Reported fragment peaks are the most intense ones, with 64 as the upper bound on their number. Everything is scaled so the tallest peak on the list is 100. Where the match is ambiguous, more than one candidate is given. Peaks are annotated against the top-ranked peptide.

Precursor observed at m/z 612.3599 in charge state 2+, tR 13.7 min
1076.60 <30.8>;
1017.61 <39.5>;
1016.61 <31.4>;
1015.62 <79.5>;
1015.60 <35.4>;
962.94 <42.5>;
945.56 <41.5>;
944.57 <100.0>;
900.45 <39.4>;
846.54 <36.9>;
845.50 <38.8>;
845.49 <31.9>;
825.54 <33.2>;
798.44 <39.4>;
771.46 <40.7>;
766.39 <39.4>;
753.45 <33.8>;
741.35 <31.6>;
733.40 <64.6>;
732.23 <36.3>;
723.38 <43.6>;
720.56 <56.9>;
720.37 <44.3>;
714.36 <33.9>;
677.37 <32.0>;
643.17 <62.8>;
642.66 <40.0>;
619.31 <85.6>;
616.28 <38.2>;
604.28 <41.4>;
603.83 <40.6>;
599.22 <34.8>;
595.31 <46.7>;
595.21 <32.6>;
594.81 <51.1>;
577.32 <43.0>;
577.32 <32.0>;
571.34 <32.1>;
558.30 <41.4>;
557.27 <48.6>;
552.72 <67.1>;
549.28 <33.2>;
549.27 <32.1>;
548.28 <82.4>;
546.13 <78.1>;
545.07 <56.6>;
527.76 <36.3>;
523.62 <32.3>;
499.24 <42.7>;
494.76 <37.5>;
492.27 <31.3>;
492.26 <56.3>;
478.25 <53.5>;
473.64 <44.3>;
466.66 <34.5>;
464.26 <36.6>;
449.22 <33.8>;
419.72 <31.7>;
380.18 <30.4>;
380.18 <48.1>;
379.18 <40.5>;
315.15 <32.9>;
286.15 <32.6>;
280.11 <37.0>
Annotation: y6 = 548.28; y7 = 619.31; y9 = 845.50; y10 = 944.57; y11 = 1015.62; b3 = 280.11; b4 = 379.18; b5 = 492.26; y6 iso1 = 549.27; y10 iso1 = 945.56; y11 iso1 = 1016.61
Candidate: AHAVILATGATAK (0.99)
Modifications: none
Monoisotopic mass: 1222.7034 Da
Mass error: +1.5 ppm
Share of listed intensity explained: 22%
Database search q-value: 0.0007
Observed mass: 1222.705 Da
Order not fixed by the main ion series: A1-H2, T8-K13

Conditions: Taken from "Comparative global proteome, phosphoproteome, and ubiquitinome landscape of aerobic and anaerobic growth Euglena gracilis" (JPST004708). Source organism: Euglena gracilis. Sample details: strain: NIES-48; material: cells; treatment: aerobic; medium: nitrogen-free modified Cramer-Myers medium pH 3.5; extract: K-epsilon-GG ubiquitin remnant peptide enrichment; method: timsTOF HT, 60 min gradient, DDA. Peptides were produced with trypsin as the protease. Fragment m/z values are accurate only to about 0.5.